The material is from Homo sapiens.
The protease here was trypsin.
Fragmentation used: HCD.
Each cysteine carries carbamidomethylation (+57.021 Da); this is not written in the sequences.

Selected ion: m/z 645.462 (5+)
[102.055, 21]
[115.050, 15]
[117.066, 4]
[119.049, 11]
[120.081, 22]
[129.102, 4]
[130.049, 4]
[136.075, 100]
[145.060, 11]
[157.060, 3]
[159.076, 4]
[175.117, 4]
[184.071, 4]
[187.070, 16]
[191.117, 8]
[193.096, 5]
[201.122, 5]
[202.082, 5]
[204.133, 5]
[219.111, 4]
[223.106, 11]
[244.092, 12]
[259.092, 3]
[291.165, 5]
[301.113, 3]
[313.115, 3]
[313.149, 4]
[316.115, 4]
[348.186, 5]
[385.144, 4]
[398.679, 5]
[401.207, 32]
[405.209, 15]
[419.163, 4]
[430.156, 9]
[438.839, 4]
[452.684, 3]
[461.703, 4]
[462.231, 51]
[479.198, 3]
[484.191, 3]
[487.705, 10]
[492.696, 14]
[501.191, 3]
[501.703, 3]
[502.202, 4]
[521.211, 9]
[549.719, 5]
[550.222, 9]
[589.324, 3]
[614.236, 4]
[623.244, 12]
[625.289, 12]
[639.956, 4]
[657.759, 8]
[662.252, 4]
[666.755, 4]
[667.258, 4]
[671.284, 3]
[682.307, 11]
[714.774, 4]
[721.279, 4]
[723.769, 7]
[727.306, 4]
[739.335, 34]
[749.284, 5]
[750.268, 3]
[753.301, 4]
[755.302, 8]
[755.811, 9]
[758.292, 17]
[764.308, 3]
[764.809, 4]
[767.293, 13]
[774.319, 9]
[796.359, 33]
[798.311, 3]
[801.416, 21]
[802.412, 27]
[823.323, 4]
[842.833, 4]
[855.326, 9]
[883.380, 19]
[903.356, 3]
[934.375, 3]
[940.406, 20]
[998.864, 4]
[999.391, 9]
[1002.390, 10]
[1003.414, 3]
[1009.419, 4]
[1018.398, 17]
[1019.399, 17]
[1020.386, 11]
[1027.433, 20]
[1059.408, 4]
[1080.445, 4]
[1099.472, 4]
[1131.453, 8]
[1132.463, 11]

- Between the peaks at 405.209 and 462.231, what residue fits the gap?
  Delta = 57.022; match: glycine (G) (residue mass 57.021).

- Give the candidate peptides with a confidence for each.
  1) GGSGGSHGGGSGFGGESGGSYGGGEEASGSGGGYGGGSGK: firm

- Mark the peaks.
  204.133 = y2 +GK | 291.165 = y3 +S | 348.186 = y4 +G | 405.209 = y5 +G | 462.231 = y6 +G | 625.289 = y7 +Y | 313.149 = y7^2 | 682.307 = y8 +G | 739.335 = y9 +G | 796.359 = y10 +G | 398.679 = y10^2 | 883.380 = y11 +S | 940.406 = y12 +G | 1027.433 = y13 +S | 764.308 = y19^2 | 115.050 = b2 +GG | 202.082 = b3 +S | 798.311 = b11 | 855.326 = b12 +G | 1002.390 = b13 +F | 501.703 = b13^2 | 1059.408 = b14 +G | 623.244 = b16^2 +GE | 666.755 = b17^2 +S | 723.769 = b19^2 +GG | 767.293 = b20^2 +S | 934.375 = b24^2 | 998.864 = b25^2 +E | 129.102 = y1-18 | 223.106 = y6-17^2 | 461.703 = y12-18^2 | 1009.419 = y13-18 | 1080.445 = y14-18 | 727.306 = y18-17^2 | 755.302 = y19-18^2 | 755.811 = y19-17^2 | 184.071 = b3-18 | 385.144 = b6-18 | 419.163 = b12-18^2 | 492.696 = b13-18^2 | 521.211 = b14-18^2 | 549.719 = b15-18^2 | 614.236 = b16-18^2 | 657.759 = b17-18^2 | 714.774 = b19-18^2 | 758.292 = b20-18^2 | 117.066 = int(GS-28) | 145.060 = int(GS) | 159.076 = int(AS) | 187.070 = int(GE) | 244.092 = int(GGE) | 259.092 = int(EE) | 301.113 = int(GGGE) | 102.055 = imm E | 120.081 = imm F | 136.075 = imm Y | 667.258 = b17^2 13C | 764.809 = y19^2 13C

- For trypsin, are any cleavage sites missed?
  No.

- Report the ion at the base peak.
  At m/z 136.075 the ion is imm Y, which denotes the immonium ion of tyrosine.

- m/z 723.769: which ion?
  For m/z 723.769, the assignment is b19^2: the first 19 residues (GGSGGSHGGGSGFGGESGG), charge 2+.